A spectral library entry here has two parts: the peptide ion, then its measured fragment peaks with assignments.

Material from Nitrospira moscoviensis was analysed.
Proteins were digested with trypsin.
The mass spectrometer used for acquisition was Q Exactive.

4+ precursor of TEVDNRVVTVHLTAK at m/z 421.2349
117.597 | 4
120.080 | 25
126.714 | 3
127.086 | 7
128.106 | 4
129.065 | 4
129.102 | 81 (y1-18)
130.064 | 10
130.086 | 65 (y1-17)
136.075 | 12
140.070 | 18
143.117 | 21
147.112 | 100 (y1)
153.592 | 4
155.081 | 5
155.117 | 8
158.092 | 4
159.075 | 8
159.090 | 7
159.112 | 28
168.064 | 9
170.059 | 6
171.112 | 21
173.090 | 4
173.128 | 18
174.053 | 4
175.118 | 18
183.112 | 12
185.090 | 13
187.107 | 7
187.143 | 6
199.179 | 8
201.122 | 14 (y2-17)
203.102 | 32 (a2)
211.106 | 4
213.086 | 5 (b2-18)
218.149 | 8 (y2)
219.115 | 7
219.148 | 8
222.073 | 4
231.096 | 20 (b2)
244.108 | 3
247.107 | 28
251.149 | 7
254.149 | 6
255.145 | 8
258.142 | 4
262.150 | 6
272.169 | 11
275.099 | 4
285.172 | 8 (y5^2)
301.047 | 5
310.175 | 11
318.576 | 4
319.195 | 12 (y3)
319.503 | 3
320.160 | 3
327.698 | 6
352.197 | 6 (HLT internal)
363.216 | 12
369.620 | 3
371.236 | 4
375.233 | 6 (y10^3)
385.257 | 5
391.230 | 4
392.506 | 3
403.733 | 6
423.230 | 4 (HLTA internal)
429.716 | 4
432.280 | 8 (y4)
455.245 | 4 (b12^3)
471.302 | 5
472.286 | 39
485.244 | 5 (VDNR internal)
488.741 | 6
500.282 | 4
512.291 | 6
541.295 | 9
545.303 | 5
552.313 | 6 (y5-17)
569.336 | 8 (y5)
571.352 | 12
599.324 | 6
600.334 | 8
619.365 | 5 (y11^2)
669.400 | 6
672.399 | 24
676.881 | 8 (y12^2)
684.390 | 4
685.362 | 4
725.433 | 5
726.424 | 3
743.436 | 8
746.385 | 6
784.430 | 10
875.442 | 6
883.496 | 7
976.485 | 6
1328.549 | 4
1576.326 | 4
Confidence: 0.99